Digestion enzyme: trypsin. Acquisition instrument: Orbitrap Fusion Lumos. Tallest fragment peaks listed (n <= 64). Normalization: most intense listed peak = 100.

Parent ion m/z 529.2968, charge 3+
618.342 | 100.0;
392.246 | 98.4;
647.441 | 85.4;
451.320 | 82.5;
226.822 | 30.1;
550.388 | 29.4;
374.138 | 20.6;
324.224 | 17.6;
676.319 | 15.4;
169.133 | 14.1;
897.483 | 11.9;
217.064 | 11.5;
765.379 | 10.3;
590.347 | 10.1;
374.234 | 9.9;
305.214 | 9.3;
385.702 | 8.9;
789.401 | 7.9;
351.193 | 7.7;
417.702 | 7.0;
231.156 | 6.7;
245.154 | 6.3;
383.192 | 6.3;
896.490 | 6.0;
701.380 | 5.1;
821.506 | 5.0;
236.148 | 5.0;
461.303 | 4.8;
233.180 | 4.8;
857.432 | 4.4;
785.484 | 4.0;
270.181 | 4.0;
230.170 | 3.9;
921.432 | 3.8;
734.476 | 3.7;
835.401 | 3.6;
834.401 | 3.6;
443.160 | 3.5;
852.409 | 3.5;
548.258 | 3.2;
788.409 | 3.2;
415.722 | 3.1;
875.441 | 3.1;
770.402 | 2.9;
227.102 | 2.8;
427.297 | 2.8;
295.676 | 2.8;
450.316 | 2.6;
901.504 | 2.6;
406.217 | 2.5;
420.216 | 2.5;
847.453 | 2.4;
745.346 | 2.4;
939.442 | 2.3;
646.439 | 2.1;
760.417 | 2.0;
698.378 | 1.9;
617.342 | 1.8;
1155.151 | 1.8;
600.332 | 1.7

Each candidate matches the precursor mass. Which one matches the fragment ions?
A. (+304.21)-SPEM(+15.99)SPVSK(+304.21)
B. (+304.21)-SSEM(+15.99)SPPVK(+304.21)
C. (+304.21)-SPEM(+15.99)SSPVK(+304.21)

(+304.21)-SPEM(+15.99)SSPVK(+304.21) (C). Matched b and y ion counts: 7 for A, 6 for B and 11 for C.

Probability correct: 0.99
What each peak is: 451.320 y1, 550.388 y2, 647.441 y3, 324.224 y3++, 734.476 y4, 821.506 y5, 392.246 b1, 618.342 b3, 765.379 b4, 852.409 b5, 939.442 b6, 600.332 b3-H2O, 701.380 b4-CH4SO, 788.409 b5-CH4SO, 834.401 b5-H2O, 875.441 b6-CH4SO, 921.432 b6-H2O, 461.303 a2, 590.347 a3, 227.102 internal-PE, 374.138 internal-PEM(+15.99), 305.214 intact tag, 835.401 b5-H2O M+1